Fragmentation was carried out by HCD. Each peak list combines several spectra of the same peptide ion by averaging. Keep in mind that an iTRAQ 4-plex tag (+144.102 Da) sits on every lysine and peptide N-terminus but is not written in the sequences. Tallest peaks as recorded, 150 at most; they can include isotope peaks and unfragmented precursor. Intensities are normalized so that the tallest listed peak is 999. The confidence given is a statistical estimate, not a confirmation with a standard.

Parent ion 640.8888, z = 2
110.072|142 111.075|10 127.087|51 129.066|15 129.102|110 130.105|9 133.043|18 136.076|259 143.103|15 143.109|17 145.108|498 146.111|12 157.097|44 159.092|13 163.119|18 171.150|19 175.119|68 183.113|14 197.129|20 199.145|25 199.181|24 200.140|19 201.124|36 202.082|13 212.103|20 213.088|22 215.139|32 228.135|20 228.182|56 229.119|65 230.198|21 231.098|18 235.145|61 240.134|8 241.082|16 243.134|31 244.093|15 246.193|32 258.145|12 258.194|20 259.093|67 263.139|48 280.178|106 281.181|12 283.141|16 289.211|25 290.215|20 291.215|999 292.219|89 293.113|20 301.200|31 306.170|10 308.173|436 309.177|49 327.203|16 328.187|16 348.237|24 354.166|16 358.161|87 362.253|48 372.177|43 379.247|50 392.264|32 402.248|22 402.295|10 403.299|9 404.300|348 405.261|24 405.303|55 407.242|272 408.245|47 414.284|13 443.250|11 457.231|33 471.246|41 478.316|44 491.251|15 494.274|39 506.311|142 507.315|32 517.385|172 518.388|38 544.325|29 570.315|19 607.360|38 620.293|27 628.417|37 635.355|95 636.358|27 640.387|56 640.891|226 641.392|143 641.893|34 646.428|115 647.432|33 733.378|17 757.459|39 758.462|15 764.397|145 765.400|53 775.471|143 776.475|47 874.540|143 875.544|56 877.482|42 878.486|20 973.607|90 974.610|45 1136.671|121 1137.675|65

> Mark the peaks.
y(1) at 291.22; y(2) at 404.30; y(3) at 517.39; y(4) at 646.43; y(5) at 775.47; y(6) at 874.54; y(7) at 973.61; b(1) at 308.17; b(2) at 407.24; b(3) at 506.31; b(4) at 635.36; b(5) at 764.40; b(6) at 877.48; y(4)-H2O at 628.42; y(5)-H2O at 757.46; a(1) at 280.18; a(2) at 379.25; a(3) at 478.32; a(4) at 607.36; precursor²⁺ at 640.89; int. VV-CO at 171.15; int. VV at 199.15; int. VE-CO at 201.12; int. EL-CO at 215.14; int. VE at 229.12; int. EE-CO at 231.10; int. EE-H2O at 241.08; int. EL at 243.13; int. EE at 259.09; int. VVE at 328.19; int. EEL-H2O at 354.17; int. VEE at 358.16; int. EEL at 372.18; int. VVEE at 457.23; int. VEEL at 471.25; imm. Y at 136.08; tag ion at 145.11; tag ion iso1 at 146.11; a(1) iso1 at 281.18; y(1) iso1 at 292.22; b(1) iso1 at 309.18; y(2) iso1 at 405.30; b(2) iso1 at 408.25; b(3) iso1 at 507.32; y(3) iso1 at 518.39; b(4) iso1 at 636.36; precursor²⁺ iso1 at 641.39; precursor²⁺ iso2 at 641.89; y(4) iso1 at 647.43; y(5)-H2O iso1 at 758.46; b(5) iso1 at 765.40; y(5) iso1 at 776.48; y(6) iso1 at 875.54; b(6) iso1 at 878.49; y(7) iso1 at 974.61

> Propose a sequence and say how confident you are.
  YVVEELIK - 99%

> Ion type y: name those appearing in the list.
y1, y2, y3, y4, y5, y6 and y7.